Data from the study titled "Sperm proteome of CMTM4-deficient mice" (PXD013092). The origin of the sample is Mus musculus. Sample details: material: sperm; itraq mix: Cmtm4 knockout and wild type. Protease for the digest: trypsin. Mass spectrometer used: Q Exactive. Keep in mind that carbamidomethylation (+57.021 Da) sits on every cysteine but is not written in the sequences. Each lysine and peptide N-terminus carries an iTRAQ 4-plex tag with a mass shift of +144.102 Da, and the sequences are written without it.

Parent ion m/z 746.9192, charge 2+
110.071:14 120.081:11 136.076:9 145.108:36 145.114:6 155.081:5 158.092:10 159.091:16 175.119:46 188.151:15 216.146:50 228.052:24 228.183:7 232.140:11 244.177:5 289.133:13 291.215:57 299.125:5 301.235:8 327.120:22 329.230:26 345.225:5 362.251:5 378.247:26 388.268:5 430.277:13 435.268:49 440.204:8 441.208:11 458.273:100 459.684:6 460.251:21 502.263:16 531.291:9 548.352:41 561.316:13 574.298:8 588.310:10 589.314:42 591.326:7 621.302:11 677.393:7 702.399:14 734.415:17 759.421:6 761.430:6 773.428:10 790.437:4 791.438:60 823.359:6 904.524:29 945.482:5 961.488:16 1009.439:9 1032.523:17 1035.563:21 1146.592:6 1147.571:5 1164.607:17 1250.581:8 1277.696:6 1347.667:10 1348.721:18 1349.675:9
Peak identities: 291.215 = y1, 378.247 = y2, 435.268 = y3, 548.352 = y4, 677.393 = y5, 734.415 = y6, 791.438 = y7, 904.524 = y8, 1035.563 = y9, 1164.607 = y10, 1277.696 = y11, 216.146 = b1, 329.230 = b2, 458.273 = b3, 589.314 = b4, 702.399 = b5, 759.421 = b6, 945.482 = b8, 773.428 = y7-H2O, 1146.592 = y10-H2O, 1147.571 = y10-NH3, 574.298 = y10-NH3^2, 188.151 = a1, 301.235 = a2, 430.277 = a3, 561.316 = a4, 145.108 = whole tag
Leading candidate: AIEMLGGELGSK
Match probability: 0.99
PTMs: only the fixed ones | Molecular formula: C59[13C]6H113N15[15N]2O20S | Calculated monoisotopic mass: 1491.8211 Da | Matched intensity: 62% | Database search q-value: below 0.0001 | Protein's organism: Mus musculus